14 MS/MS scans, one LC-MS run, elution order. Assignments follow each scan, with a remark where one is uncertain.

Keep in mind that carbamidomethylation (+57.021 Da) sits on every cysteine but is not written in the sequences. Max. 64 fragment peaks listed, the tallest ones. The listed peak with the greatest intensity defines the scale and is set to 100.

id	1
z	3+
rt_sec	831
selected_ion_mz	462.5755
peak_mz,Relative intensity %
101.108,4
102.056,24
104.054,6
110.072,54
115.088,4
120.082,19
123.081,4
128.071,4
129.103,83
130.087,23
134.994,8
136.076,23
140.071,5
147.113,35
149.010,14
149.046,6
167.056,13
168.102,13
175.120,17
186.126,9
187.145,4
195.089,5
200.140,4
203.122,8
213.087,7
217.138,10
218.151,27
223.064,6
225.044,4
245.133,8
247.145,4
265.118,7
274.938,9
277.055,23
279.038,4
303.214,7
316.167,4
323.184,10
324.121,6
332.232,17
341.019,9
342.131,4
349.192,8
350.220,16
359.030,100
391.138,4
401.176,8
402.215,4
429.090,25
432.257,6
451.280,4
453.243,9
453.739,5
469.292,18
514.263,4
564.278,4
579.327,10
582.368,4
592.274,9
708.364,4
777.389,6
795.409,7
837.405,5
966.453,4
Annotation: nothing assigned
Matches: no reliable match

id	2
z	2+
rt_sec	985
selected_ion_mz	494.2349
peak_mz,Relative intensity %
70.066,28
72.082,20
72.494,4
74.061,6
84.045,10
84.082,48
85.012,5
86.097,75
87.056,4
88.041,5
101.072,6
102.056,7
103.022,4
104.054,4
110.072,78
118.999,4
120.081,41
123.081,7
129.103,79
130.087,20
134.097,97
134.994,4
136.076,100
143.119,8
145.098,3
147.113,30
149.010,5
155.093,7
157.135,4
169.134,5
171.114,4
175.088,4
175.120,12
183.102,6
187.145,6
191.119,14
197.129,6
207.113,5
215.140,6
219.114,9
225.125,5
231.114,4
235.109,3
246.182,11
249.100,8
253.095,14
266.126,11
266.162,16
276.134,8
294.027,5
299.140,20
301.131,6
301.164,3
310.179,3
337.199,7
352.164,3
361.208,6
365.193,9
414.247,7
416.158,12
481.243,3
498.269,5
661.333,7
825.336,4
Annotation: 72.082 [V immonium] | 84.082 [K-NH3 immonium] | 88.041 [D immonium] | 110.072 [H immonium] | 129.103 [y1-H2O] | 130.087 [y1-NH3] | 136.076 [Y immonium] | 147.113 [y1] | 246.182 [y2] | 299.140 [a2] | 352.164 [int HDV] | 361.208 [y3] | 416.158 [int YHD] | 481.243 [y4-NH3] | 498.269 [y4] | 661.333 [y5]
Matches:
1) YYYHDVK | 0.85
2) anything else | 0.15
Chemical formula: C48H62N10O13; Mass error: +5.5 ppm; Cleavages seen: 5 of 6

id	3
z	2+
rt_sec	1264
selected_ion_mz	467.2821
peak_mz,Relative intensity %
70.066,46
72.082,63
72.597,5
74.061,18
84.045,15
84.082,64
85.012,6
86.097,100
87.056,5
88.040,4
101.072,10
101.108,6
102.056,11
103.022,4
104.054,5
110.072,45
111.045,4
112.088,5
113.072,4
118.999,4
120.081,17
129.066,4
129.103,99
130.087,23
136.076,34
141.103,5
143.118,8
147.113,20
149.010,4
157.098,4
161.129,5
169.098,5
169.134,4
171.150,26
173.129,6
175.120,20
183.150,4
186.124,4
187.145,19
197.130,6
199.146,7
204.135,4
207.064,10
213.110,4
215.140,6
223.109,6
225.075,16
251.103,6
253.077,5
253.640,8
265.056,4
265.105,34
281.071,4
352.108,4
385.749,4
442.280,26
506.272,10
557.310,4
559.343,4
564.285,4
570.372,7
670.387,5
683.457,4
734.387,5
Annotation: 70.066 [P immonium] | 72.082 [V immonium] | 84.082 [K-NH3 immonium] | 86.097 [L/I immonium] | 101.108 [K immonium] | 112.088 [R-NH3 immonium] | 136.076 [Y immonium] | 175.120 [y1] | 223.109 [a2] | 251.103 [b2] | 385.749 [y7 2+] | 442.280 [y4] | 570.372 [y5] | 670.387 [b6-H2O] | 683.457 [y6]
Matches:
1) YSLKPVAR | 0.80
2) anything else | 0.20

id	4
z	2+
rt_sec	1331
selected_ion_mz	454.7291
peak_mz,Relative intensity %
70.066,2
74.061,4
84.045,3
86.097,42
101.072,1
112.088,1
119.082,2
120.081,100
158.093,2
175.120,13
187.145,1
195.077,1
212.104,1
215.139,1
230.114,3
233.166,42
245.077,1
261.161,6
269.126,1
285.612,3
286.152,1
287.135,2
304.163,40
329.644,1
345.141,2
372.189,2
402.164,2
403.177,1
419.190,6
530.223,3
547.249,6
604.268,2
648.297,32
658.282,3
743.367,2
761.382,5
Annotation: 74.061 [T immonium] | 84.045 [E-H2O immonium] | 86.097 [L/I immonium] | 101.072 [Q immonium] | 112.088 [R-NH3 immonium] | 120.081 [F immonium] | 158.093 [y1-NH3] | 175.120 [y1] | 187.145 [int LT-CO] | 212.104 [int TQ-H2O] | 215.139 [int LT] | 230.114 [int TQ] | 233.166 [a2] | 245.077 [int DE] | 261.161 [b2] | 286.152 [y2-H2O] | 287.135 [y2-NH3] | 304.163 [y2] | 345.141 [int TQD] | 372.189 [y6-H2O 2+] | 402.164 [y3-NH3] | 419.190 [y3] | 530.223 [y4-NH3] | 547.249 [y4] | 648.297 [y5] | 743.367 [y6-H2O] | 761.382 [y6]
Matches:
1) FLTQDER | 0.98
Chemical formula: C39H61N11O14; Mass error: +4.1 ppm; Cleavages seen: 6 of 6

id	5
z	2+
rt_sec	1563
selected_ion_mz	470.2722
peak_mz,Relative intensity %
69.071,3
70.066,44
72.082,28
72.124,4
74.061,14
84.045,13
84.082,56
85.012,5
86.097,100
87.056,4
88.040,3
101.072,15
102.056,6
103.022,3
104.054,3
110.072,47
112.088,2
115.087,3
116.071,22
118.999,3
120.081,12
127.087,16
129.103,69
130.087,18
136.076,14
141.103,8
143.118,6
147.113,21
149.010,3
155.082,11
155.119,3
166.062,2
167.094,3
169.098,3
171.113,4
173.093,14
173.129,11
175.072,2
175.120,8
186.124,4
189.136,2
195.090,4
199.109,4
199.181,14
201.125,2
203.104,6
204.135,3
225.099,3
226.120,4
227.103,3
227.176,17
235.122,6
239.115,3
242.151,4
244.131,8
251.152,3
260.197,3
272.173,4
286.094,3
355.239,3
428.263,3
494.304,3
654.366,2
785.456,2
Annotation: 70.066 [P immonium] | 84.082 [K-NH3 immonium] | 86.097 [L/I immonium] | 120.081 [F immonium] | 127.087 [a2] | 129.103 [y1-H2O] | 130.087 [y1-NH3] | 136.076 [Y immonium] | 147.113 [y1] | 155.082 [b2] | 260.197 [y2] | 494.304 [y4] | 785.456 [y6]
Matches:
1) GPYKSFLK | 0.25
2) anything else | 0.75

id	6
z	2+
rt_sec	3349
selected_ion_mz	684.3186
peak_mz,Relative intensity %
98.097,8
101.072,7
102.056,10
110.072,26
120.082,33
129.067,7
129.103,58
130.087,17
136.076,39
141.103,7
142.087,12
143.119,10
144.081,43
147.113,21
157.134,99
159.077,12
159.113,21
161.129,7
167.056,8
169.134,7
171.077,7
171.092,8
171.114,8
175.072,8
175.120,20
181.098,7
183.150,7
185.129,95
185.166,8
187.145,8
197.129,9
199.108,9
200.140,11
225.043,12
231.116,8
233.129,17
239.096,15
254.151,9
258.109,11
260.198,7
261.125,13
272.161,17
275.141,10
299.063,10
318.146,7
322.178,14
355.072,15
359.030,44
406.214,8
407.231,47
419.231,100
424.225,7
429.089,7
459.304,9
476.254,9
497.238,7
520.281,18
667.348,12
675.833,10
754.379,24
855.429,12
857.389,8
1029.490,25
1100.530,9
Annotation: nothing assigned
Matches: unknown

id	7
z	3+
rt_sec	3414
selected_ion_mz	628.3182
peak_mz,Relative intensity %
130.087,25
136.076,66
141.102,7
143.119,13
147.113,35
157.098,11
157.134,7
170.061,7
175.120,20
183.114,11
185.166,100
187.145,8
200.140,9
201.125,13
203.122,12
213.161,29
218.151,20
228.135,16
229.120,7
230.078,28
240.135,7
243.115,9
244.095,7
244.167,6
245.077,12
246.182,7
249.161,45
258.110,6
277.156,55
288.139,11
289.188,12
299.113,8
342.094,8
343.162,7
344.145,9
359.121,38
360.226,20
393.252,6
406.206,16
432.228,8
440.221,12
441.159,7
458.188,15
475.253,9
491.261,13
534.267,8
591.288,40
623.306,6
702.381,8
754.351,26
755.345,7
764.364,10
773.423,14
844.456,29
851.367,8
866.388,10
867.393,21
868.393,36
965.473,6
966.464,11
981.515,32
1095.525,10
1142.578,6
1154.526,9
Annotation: 136.076 [Y immonium] | 175.120 [y1] | 228.135 [int GGI] | 240.135 [b2-H2O] | 406.206 [y4] | 534.267 [y5] | 591.288 [y6] | 754.351 [y7] | 851.367 [y8-NH3] | 868.393 [y8] | 1095.525 [y11]
Matches:
1) EKGGGFLVGGINYGQGSSR | 0.85
2) anything else | 0.15
Chemical formula: C81H127N25O27; Mass error: -0.3 ppm; Cleavages seen: 7 of 18
Another precursor seems to contribute: VGMVNEDDFVK, charge 2, m/z 626.80; its peaks: 147.113 [y1] | 157.098 [b2] | 246.182 [y2] | 288.139 [b3] | 393.252 [y3] | 623.306 [y5] | 866.388 [y7]

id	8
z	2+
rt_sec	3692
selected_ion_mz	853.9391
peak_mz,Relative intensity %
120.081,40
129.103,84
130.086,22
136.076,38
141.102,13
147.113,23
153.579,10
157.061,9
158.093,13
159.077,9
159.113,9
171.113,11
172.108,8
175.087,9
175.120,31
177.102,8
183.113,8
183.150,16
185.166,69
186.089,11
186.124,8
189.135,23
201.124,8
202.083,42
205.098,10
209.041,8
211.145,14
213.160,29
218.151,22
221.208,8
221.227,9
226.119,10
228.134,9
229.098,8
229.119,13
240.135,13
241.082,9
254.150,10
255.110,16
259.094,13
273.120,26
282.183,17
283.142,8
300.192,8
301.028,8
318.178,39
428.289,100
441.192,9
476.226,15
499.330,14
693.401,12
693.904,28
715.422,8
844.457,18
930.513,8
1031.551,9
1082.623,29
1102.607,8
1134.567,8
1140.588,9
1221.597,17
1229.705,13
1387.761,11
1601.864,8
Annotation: nothing assigned
Matches: unassigned

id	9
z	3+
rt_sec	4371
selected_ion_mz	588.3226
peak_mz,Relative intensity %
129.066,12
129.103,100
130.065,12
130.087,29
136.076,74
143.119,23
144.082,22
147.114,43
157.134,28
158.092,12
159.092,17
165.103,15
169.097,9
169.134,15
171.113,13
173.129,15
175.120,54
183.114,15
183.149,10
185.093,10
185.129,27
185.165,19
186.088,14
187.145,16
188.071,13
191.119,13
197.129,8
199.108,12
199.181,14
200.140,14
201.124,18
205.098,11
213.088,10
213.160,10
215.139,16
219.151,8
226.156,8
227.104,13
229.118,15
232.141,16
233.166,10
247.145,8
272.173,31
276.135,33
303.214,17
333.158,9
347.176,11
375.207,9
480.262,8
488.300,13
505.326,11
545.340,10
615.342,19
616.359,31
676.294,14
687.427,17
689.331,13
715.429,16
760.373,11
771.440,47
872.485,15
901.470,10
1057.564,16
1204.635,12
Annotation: 157.134 [a2] | 158.092 [y1-NH3] | 175.120 [y1] | 185.129 [b2] | 303.214 [y2] | 545.340 [y4] | 771.440 [y6] | 872.485 [y7] | 1057.564 [y9] | 1204.635 [y10]
Matches:
1) IAFQVFGQTPELEKR | 0.98
Chemical formula: C81H127N21O23; Mass error: +2.6 ppm; Cleavages seen: 8 of 14

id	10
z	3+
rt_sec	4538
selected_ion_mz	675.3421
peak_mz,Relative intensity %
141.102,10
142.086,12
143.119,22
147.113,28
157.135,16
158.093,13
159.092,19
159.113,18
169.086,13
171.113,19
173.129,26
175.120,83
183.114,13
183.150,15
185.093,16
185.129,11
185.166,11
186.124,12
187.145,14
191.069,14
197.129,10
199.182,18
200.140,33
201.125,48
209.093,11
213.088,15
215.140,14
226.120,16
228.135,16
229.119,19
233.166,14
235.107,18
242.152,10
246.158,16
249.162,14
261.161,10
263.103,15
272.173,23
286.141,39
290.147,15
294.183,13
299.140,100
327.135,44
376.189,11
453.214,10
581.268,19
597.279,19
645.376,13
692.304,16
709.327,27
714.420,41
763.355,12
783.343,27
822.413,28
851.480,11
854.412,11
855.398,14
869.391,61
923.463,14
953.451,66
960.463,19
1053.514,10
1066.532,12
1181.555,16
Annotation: 158.093 [y1-NH3] | 175.120 [y1] | 226.120 [b2-NH3] | 290.147 [y2] | 453.214 [y3] | 581.268 [y4] | 645.376 [b6] | 692.304 [y5-NH3] | 709.327 [y5] | 822.413 [y6] | 923.463 [y7]
Matches:
1) NKFAALLDNNTLQQYDR | 0.90
Chemical formula: C88H138N26O29; Mass error: -3.9 ppm; Cleavages seen: 8 of 16

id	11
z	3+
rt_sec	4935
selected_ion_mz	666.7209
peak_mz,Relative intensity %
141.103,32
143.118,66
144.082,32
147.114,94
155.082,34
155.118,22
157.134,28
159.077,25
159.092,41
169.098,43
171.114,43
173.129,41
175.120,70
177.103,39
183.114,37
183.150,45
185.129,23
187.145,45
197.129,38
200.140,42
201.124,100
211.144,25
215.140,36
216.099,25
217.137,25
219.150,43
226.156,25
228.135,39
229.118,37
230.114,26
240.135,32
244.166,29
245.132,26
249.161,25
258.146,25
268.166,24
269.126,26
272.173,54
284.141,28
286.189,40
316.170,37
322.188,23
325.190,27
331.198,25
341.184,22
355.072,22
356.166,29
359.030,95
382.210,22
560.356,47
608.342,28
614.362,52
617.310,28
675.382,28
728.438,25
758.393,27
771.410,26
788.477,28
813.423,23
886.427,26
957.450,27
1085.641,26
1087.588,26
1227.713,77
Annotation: 147.114 [y1] | 187.145 [a2] | 197.129 [b2-H2O] | 215.140 [b2] | 240.135 [int TGV-H2O] | 258.146 [int TGV] | 286.189 [y2-NH3] | 316.170 [int MLA] | 325.190 [b3-H2O] | 341.184 [int PATA] | 560.356 [y5] | 614.362 [y12 2+] | 675.382 [y6] | 1227.713 [y12]
Matches:
1) ITQMLAIPATAVLDTGVRK | 0.90
Chemical formula: C88H156N24O26S; Mass error: +3.3 ppm; Cleavages seen: 5 of 18

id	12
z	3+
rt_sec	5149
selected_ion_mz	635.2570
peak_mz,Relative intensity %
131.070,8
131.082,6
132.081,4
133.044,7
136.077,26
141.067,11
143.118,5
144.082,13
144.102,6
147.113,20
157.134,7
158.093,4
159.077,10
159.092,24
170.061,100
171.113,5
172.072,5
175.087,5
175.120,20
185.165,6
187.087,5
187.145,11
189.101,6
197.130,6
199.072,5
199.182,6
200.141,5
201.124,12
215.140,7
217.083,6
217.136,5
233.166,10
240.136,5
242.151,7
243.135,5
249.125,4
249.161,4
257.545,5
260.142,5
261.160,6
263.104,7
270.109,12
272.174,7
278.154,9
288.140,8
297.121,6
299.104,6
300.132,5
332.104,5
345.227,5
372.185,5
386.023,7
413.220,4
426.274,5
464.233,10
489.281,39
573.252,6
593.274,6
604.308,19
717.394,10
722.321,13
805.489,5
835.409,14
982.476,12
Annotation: nothing assigned
Matches: unidentified

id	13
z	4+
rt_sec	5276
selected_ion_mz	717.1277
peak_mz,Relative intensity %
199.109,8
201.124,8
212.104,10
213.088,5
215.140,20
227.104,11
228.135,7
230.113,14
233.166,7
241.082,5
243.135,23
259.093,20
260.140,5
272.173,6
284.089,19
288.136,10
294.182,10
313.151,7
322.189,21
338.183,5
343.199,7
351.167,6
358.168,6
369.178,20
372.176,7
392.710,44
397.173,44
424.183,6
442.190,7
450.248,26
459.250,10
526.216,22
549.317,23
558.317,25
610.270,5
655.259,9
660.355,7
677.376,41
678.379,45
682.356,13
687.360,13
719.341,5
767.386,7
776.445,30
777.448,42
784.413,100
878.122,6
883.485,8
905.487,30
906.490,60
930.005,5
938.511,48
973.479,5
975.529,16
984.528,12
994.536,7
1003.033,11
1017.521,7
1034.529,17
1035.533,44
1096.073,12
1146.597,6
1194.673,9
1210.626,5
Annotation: nothing assigned
Matches: unidentified

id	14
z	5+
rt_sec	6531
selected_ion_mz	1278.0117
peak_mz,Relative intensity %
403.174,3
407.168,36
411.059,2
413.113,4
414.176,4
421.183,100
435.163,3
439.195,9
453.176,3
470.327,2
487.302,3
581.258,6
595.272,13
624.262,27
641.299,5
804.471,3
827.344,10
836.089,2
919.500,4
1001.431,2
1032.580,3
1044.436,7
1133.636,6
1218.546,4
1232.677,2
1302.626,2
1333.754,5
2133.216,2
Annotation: nothing assigned
Matches: unassigned

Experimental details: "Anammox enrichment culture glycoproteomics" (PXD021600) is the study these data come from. Organisms in this study: Candidatus Kuenenia stuttgartensis and Candidatus Brocadia sapporoensis. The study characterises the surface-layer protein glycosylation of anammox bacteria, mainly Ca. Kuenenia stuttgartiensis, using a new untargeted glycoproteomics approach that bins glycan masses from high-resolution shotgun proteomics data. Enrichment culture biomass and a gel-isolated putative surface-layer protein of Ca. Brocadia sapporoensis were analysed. Conditions of this sample: material: enrichment culture biomass. Digestion of the proteins employed trypsin. How were the spectra acquired? On Q Exactive, using HCD.